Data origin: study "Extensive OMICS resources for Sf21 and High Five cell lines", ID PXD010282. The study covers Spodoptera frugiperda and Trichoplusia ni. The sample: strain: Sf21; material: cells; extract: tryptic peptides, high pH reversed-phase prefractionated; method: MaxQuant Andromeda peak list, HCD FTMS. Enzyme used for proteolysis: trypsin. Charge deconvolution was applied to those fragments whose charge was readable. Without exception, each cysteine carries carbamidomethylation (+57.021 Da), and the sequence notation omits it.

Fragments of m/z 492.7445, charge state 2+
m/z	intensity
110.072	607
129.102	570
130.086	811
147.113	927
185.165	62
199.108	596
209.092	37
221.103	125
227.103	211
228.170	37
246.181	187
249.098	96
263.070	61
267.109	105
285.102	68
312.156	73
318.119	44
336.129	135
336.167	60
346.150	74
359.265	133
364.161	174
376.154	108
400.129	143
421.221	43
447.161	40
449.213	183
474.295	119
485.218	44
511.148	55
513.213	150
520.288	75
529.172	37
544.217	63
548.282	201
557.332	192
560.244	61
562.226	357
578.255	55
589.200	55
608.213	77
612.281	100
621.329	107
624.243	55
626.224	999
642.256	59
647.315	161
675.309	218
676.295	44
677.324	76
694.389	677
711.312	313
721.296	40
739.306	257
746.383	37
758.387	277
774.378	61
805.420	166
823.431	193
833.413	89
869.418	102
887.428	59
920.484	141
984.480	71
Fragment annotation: 110.072 (immonium H), 129.102 (y1-H2O+), 130.086 (y1-NH3+), 147.113 (y1+), 199.108 (a2+), 209.092 (b2-H2O+), 227.103 (b2+), 228.170 (y2-H2O+), 246.181 (y2+), 249.098 (int(EH-H2O)), 263.070 (int(M(ox)D)), 267.109 (int(EH)), 285.102 (int(HM(ox))), 336.167 (a3+), 346.150 (b3-H2O+), 359.265 (y3+), 364.161 (b3+), 376.154 (int(M(ox)DL)), 400.129 (int(HM(ox)D)), 474.295 (y4+), 513.213 (int(HM(ox)DL)), 529.172 (int(EHM(ox)D)), 557.332 (y5-CH4SO+), 562.226 (b5-CH4SO+), 608.213 (b5-H2O+), 621.329 (y5+), 626.224 (b5+), 675.309 (b6-CH4SO+), 694.389 (y6-CH4SO+), 711.312 (a6+), 721.296 (b6-H2O+), 739.306 (b6+), 758.387 (y6+), 774.378 (b7-CH4SO+), 823.431 (y7-CH4SO+), 869.418 (y7-H2O+), 887.428 (y7+), 984.480 (p+)
Possible peptides:
#1 PEHM(ox)DLVK (99%)
Modified residues: oxidation on M4
Backbone bonds with an ion: 7 of 7
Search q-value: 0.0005
Source protein: Sortilin-related receptor (LOC118267786, A0A9R0D2J0)
Residues: 31-38
Precursor neutral mass: 983.474 Da